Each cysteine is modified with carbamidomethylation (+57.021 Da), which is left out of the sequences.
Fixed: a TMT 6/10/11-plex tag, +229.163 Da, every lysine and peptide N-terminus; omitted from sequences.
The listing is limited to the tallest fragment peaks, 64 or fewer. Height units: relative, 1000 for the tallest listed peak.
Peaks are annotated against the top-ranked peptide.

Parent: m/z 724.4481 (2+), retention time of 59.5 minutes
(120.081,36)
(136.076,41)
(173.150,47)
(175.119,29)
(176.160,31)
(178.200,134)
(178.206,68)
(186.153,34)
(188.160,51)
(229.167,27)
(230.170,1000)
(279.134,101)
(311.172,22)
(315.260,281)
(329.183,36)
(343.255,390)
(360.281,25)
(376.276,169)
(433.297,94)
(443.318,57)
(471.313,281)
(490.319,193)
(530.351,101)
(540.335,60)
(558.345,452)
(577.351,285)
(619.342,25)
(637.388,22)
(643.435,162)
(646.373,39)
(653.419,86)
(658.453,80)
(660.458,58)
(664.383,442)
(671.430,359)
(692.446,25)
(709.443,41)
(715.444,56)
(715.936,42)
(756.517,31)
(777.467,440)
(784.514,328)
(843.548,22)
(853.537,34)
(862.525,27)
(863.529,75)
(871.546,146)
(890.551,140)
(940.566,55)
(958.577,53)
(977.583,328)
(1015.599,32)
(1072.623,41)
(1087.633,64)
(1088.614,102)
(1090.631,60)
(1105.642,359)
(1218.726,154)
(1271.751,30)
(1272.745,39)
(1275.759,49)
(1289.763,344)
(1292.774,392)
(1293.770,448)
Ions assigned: 376.276 y1+, 433.297 y2+, 490.319 y3+, 577.351 y4+, 664.383 y5+, 777.467 y6+, 890.551 y7+, 977.583 y8+, 1105.642 y9+, 343.255 b1+, 471.313 b2+, 558.345 b3+, 671.430 b4+, 784.514 b5+, 871.546 b6+, 958.577 b7+, 1015.599 b8+, 1072.623 b9+, 646.373 y5-H2O+, 1087.633 y9-H2O+, 1088.614 y9-NH3+, 540.335 b3-H2O+, 653.419 b4-H2O+, 853.537 b6-H2O+, 940.566 b7-H2O+, 315.260 a1+, 443.318 a2+, 530.351 a3+, 643.435 a4+, 756.517 a5+, 843.548 a6+, 715.444 prec-H2O++, 715.936 prec-NH3++, 311.172 int. QSI-H2O, 329.183 int. QSI, 230.170 cleaved tag
Putative IDs: {"IQSILSSGGK": "high, 99%"}
Precursor mass error: +0.3 ppm | Share of listed intensity explained: 73% | Cleavages seen: 9 of 9 | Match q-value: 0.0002 | Source protein: Ganglioside GM2 activator (Gm2a, Q60648) | Protein's organism: Mus musculus | Precursor neutral mass: 1446.882 Da | Order not fixed by the main ion series: none

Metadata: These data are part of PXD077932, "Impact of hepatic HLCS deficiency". The sample originates from Mus musculus. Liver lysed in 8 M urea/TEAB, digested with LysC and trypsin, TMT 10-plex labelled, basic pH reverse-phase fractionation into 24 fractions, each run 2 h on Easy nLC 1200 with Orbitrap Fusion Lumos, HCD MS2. The sample: run type: fraction series; material: liver; genotype: Hlcs floxed; time: 24 h fasted; tmt mix: eGFP-injected control and iCre-injected Hlcs liver knockout; fraction: 12. Proteolysis was carried out with trypsin. Instrument = Orbitrap Fusion Lumos; fragmentation = HCD.